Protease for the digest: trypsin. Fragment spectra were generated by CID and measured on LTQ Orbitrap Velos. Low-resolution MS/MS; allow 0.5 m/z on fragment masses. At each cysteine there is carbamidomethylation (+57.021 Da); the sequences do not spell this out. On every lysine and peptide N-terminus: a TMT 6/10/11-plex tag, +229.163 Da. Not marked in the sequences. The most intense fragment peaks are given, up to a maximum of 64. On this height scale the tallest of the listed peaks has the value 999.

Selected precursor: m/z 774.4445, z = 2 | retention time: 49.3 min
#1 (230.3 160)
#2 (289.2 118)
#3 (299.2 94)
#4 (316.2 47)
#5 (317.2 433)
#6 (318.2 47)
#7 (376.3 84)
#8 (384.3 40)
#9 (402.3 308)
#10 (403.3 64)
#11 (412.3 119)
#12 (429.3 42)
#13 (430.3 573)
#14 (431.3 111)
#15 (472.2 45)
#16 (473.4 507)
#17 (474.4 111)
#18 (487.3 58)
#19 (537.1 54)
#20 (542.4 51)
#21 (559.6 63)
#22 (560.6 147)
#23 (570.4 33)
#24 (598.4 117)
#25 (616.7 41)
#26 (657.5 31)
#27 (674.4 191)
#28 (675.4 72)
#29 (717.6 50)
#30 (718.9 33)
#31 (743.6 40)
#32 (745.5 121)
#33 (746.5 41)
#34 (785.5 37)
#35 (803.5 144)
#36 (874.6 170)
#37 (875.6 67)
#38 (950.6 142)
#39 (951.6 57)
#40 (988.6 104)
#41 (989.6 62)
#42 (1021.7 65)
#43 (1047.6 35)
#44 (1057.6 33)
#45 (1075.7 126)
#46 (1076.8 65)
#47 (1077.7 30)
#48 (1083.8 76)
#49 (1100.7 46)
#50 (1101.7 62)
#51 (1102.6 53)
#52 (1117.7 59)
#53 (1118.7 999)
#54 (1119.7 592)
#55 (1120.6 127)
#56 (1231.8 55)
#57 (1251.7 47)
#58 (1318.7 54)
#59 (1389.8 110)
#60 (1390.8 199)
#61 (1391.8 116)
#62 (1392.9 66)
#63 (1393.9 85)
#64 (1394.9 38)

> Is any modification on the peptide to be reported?
No modifications to list.

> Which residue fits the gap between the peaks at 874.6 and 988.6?
The gap comes to 114.0. The residue that fits is asparagine (N), residue mass 114.0.

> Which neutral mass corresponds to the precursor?
1546.874 Da, found by subtracting 1.00728 from the m/z and multiplying the difference by 2.

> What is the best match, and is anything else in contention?
SIPAFENSPK
Chance of being right: 0.99

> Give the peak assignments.
1118.7 y8, 1119.7 y8 M+1, 430.3 b2, 473.4 y2, 317.2 b1, 402.3 a2, 674.4 y4, 874.6 b6, 803.5 y5, 950.6 y6, 1075.7 b8, 745.5 b5, 412.3 b2-H2O, 289.2 a1, 598.4 b4, 474.4 y2 M+1, 431.3 b2 M+1, 988.6 b7, 376.3 y1, 675.4 y4 M+1, 875.6 b6 M+1, 1021.7 y7, 1076.8 b8 M+1, 989.6 b7 M+1, 1101.7 y8-NH3, 951.6 y6 M+1, 1231.8 y9, 1102.6 y8-NH3 M+1, 542.4 y3-H2O, 717.6 a5, 1100.7 y8-H2O, 746.5 b5 M+1, 785.5 y5-H2O, 1047.6 a8, 570.4 a4, 1057.6 b8-H2O, 657.5 y4-NH3

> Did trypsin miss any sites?
There are none.

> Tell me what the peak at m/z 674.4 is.
You are looking at y4 at m/z 674.4, which corresponds to the last 4 residues (NSPK), charge 1+.

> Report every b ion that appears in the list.
b1, b2, b4, b5, b6, b7 and b8.